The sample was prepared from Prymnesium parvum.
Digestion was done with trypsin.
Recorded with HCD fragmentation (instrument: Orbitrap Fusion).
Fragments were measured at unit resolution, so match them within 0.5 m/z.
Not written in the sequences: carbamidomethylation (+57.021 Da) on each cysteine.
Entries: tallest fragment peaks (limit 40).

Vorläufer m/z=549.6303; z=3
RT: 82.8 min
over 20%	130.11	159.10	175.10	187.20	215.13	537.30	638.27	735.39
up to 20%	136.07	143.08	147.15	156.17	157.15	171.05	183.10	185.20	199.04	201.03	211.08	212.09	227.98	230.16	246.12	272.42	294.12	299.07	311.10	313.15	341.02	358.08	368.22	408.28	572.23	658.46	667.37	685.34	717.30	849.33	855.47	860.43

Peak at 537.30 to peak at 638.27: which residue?
Measured gap 100.97 versus residue mass 101.05: a match to threonine (T).

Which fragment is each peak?
y1 (175.10), a2 (187.20), b2 (215.13), y2 (246.12), y7++ (368.22), y5 (537.30), y6 (638.27), b7-H2O (667.37), b7 (685.34), y7-H2O or y14++ (717.30), y7 (735.39), y8 (849.33)

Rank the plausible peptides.
* TIIQSAAINPTGFSAR 99%

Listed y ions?
y1, y2, y5, y6, y7 and y8.

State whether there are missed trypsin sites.
No, none.

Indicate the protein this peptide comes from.
Gamma carbonic anhydrase (AB1Y20_008146, A0AB34IU48), residues 117 to 132.

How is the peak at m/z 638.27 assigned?
Identity of m/z 638.27: y6 - the last 6 residues (TGFSAR), charge 1+.